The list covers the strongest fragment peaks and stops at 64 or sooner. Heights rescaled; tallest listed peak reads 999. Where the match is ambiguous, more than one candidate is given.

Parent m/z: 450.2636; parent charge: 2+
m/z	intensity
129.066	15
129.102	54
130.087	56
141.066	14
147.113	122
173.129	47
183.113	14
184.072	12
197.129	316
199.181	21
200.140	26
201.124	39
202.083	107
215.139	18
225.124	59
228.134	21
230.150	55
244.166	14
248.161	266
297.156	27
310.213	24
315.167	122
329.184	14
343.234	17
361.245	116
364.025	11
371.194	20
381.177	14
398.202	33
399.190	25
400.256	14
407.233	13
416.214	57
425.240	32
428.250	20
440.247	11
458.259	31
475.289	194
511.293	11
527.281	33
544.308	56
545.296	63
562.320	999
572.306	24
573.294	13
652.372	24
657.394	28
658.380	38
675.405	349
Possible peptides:
1. [Gln->pyro-Glu]-QLLSNLTK (prob. 0.99)
Mods: cyclisation to pyroglutamate on the N-terminus; Elemental formula: C40H70N10O13; Calculated monoisotopic mass: 898.5124 Da; Cleavages seen: 6 of 7; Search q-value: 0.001; Species: Trichoplusia ni; Residues the ladder does not order: Q1-L2
Ions assigned: 129.10 -> y1-H2O, 130.09 -> y1-NH3, 147.11 -> y1, 173.13 -> internal-LS-CO, 183.11 -> internal-LS-H2O, 184.07 -> internal-SN-H2O, 197.13 -> a2, 200.14 -> internal-NL-CO, 201.12 -> internal-LS, 202.08 -> internal-SN, 215.14 -> internal-LT, 225.12 -> b2, 228.13 -> internal-NL, 230.15 -> y2-H2O, 248.16 -> y2, 297.16 -> internal-LSN-H2O, 310.21 -> a3, 315.17 -> internal-LSN, 329.18 -> internal-NLT, 343.23 -> y3-H2O, 361.25 -> y3, 407.23 -> b4-H2O, 416.21 -> internal-SNLT, 425.24 -> b4, 428.25 -> internal-LLSN, 458.26 -> y4-NH3, 475.29 -> y4, 544.31 -> y5-H2O, 545.30 -> y5-NH3, 562.32 -> y5, 652.37 -> b6, 657.39 -> y6-H2O, 658.38 -> y6-NH3, 675.41 -> y6

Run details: The study's record names Spodoptera frugiperda and Trichoplusia ni. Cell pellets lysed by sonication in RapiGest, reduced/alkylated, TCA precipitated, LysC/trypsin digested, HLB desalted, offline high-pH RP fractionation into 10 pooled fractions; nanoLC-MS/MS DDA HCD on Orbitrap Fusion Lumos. The sample: strain: High Five; material: cells; extract: tryptic peptides, high pH reversed-phase prefractionated; method: MaxQuant Andromeda peak list, HCD FTMS. Cleavage enzyme: trypsin. Fragment m/z values are singly charged equivalents where a charge could be assigned, and as recorded otherwise.